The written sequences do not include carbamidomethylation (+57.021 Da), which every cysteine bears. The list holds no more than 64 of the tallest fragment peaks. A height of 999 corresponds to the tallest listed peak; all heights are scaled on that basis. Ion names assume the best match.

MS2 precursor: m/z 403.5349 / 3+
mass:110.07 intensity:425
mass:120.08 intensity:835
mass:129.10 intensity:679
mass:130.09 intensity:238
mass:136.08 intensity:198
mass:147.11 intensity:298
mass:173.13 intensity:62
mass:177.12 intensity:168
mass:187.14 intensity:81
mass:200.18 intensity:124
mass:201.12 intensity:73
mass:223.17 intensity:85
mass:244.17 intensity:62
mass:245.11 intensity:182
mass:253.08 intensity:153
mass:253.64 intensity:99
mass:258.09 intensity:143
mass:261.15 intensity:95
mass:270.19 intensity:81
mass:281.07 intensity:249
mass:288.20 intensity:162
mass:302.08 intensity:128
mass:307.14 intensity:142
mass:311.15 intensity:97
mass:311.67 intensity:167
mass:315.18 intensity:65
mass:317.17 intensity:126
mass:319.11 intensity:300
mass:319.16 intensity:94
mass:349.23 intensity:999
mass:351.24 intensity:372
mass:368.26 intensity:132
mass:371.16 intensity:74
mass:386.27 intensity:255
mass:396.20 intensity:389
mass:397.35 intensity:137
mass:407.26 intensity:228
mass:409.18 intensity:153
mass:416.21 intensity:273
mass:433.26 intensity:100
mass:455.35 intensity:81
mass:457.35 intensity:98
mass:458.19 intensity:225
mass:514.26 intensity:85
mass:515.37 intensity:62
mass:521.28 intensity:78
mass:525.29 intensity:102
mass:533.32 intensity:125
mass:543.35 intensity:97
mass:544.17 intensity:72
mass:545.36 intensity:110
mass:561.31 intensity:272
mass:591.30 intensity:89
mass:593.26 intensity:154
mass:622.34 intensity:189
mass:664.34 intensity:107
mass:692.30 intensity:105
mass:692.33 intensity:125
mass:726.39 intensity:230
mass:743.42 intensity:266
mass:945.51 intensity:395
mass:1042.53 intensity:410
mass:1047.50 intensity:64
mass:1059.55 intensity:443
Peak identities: y1 147.11; y3 319.16; y4 416.21; b6 593.26; b7 692.33; y1-H2O 129.10; y1-NH3 130.09; a7 664.34; imm H 110.07
Suggested sequence: SPHGVDVTPDGK - highly likely
Formula: C51H81N15O19
Calculated monoisotopic mass: 1207.5833 Da
Precursor error: -0.4 ppm
Neutral mass: 1207.583 Da
Stretches of unproven order: S1-D6, D10-G11

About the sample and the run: Enzyme used for proteolysis: trypsin. Data were collected on Orbitrap Exploris 480.